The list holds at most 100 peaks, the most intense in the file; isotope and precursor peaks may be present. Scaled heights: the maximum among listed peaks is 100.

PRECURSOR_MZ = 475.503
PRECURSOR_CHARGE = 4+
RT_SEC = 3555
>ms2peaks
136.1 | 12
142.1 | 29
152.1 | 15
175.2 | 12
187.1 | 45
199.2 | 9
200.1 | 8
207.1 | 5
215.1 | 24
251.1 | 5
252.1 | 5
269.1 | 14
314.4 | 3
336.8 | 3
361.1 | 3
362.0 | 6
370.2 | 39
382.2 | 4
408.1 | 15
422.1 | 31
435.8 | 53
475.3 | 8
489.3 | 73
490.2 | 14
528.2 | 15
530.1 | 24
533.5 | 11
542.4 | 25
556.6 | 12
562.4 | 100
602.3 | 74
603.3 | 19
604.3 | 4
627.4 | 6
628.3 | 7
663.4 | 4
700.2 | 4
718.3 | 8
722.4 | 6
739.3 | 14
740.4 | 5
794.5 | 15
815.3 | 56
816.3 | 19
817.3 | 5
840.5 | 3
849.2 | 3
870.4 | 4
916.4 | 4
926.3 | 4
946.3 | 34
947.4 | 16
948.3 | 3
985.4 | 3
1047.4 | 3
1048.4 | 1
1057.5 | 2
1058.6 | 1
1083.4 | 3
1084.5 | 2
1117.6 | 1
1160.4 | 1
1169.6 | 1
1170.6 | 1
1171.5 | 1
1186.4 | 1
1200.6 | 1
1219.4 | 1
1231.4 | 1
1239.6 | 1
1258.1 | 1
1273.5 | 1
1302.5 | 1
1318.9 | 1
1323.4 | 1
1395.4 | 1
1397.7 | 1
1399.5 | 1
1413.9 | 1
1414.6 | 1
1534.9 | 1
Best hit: LTPFDRAIDMHISNLR (0.99)
Modified residues: none
Formula: C83H135N25O24S
Theoretical neutral mass: 1897.9833 Da
Matched intensity: 55%
Precursor neutral mass: 1897.983 Da
Order not fixed by the main ion series: L1-T2, F4-D5, A7-I8, S13-L15
Matched peaks: 175.2 y1, 187.1 a2, 215.1 b2, 370.2 y6++, 435.8 y7++, 489.3 y4, 490.2 y4 iso1, 530.1 y13+++, 562.4 y14+++, 602.3 y5, 603.3 y5 iso1, 663.4 y11++, 722.4 y6-NH3, 739.3 y6, 740.4 y6 iso1, 794.5 y13++, 870.4 y7, 985.4 y8, 1169.6 y10, 1170.6 y10 iso1

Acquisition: Digested with trypsin. Instrument: Orbitrap Fusion (fragmentation by HCD). MS2 resolution: low (0.5 m/z tolerance).